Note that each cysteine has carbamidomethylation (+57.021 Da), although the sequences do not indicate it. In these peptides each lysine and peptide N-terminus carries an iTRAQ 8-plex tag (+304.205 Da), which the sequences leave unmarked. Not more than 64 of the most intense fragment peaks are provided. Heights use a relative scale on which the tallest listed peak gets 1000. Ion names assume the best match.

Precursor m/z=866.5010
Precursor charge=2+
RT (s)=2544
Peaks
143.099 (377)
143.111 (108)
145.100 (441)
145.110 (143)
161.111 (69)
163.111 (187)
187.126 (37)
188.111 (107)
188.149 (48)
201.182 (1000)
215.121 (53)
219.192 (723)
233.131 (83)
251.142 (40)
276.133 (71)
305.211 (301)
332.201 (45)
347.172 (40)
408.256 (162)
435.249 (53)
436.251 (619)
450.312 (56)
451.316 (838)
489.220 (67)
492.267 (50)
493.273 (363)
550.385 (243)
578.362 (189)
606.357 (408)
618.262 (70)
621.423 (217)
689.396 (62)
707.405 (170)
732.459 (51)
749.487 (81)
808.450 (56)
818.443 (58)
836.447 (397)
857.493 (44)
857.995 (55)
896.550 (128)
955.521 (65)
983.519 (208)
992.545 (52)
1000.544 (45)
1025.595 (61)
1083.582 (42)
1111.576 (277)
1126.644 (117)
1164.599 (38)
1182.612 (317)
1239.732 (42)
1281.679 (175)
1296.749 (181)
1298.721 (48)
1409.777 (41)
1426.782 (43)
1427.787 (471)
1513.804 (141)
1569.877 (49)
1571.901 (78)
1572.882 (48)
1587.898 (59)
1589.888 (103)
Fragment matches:
276.133 → int. FQ
305.211 → cleaved tag
347.172 → int. FQA
408.256 → a1
436.251 → b1
451.316 → y1
493.273 → b2
550.385 → y2
578.362 → a3
606.357 → b3
621.423 → y3
689.396 → b4-H2O
707.405 → b4
732.459 → y4-NH3
749.487 → y4
808.450 → a5
818.443 → b5-H2O
836.447 → b5
857.493 → p-H2O++
857.995 → p-NH3++
896.550 → y5
955.521 → a6
983.519 → b6
1025.595 → y6
1083.582 → a7
1111.576 → b7
1126.644 → y7
1164.599 → b8-H2O
1182.612 → b8
1239.732 → y8
1281.679 → b9
1296.749 → y9
Leading candidate: MGLTEFQAVK [firm, 99%]
Elemental formula: C64[13C]14H130N18[15N]2O21S | Theoretical neutral mass: 1730.9851 Da | Precursor error: +1.4 ppm | Backbone bonds with an ion: 9 of 9 | Observed mass: 1730.987 Da | Order taken from the database: none

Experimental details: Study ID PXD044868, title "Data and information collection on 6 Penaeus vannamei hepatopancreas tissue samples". The material is from Penaeus vannamei. Conditions of this sample: material: hepatopancreas; treatment: white spot syndrome virus infection; time: 12 h post infection. Protein digestion was performed with trypsin. The peptides were measured on Q Exactive HF.